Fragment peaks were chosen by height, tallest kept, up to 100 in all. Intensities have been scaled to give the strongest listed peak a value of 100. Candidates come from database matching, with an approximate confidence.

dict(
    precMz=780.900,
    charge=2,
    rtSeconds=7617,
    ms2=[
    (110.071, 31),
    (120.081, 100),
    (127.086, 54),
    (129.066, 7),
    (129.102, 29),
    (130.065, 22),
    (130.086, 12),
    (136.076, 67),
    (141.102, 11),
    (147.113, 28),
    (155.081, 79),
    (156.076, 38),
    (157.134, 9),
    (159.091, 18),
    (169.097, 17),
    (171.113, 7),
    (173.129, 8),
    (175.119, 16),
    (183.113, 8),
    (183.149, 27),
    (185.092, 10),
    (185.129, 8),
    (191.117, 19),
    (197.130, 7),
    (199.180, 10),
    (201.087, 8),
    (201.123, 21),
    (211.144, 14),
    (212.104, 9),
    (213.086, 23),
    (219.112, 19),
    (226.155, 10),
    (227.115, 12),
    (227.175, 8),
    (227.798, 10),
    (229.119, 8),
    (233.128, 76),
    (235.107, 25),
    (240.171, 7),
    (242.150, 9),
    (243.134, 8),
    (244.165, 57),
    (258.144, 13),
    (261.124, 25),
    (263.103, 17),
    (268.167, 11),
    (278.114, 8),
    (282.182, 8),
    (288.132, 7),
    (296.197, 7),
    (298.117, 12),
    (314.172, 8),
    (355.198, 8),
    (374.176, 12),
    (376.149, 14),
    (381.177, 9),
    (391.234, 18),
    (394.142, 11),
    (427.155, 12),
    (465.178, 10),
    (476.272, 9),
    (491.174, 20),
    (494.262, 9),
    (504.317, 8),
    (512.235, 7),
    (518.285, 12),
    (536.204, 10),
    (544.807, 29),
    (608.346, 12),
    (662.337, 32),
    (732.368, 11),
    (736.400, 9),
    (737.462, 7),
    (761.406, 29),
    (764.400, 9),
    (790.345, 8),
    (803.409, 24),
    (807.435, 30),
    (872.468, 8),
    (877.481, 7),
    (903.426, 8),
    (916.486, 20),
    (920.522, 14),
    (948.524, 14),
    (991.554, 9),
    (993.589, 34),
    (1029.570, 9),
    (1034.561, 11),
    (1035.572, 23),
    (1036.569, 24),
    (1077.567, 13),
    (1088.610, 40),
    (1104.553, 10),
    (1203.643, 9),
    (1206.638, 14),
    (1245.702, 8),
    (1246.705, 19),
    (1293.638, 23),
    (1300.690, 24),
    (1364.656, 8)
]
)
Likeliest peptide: GPLSEEALMELFPK
Conf.: confident, 99%
Formula: C71H113N15O22S
Matched intensity: 28%
Protein match: Small subunit processome component 20 homolog (Utp20, Q5XG71)
Position in protein: 620-633
Taxon: Mus musculus
Order not shown by the fragments: G1-P2, M9-E10
What each peak is: 120.081 immonium F | 127.086 a2 | 129.102 y1-H2O | 130.086 y1-NH3 | 147.113 y1 | 155.081 b2 | 226.155 y2-H2O | 240.171 a3 | 244.165 y2 | 268.167 b3 | 314.172 int EAL | 355.198 b4 | 374.176 int LME | 391.234 y3 | 504.317 y4 | 764.400 y6 | 877.481 y7 | 948.524 y8 | 1077.567 y9 | 1293.638 y11
Probably co-isolated: DFMAALEAEPYDDIVGETVEK/3 at m/z 781.36, with 263.103 b2 | 394.142 b3 | 465.178 b4 | 476.272 y4 | 662.337 y6 | 761.406 y7 | 1364.656 y12

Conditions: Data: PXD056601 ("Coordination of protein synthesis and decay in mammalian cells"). Species sampled: Mus musculus. Enzymatic digestion was performed using trypsin. Mass spectrometer Orbitrap Exploris 480, fragmentation HCD.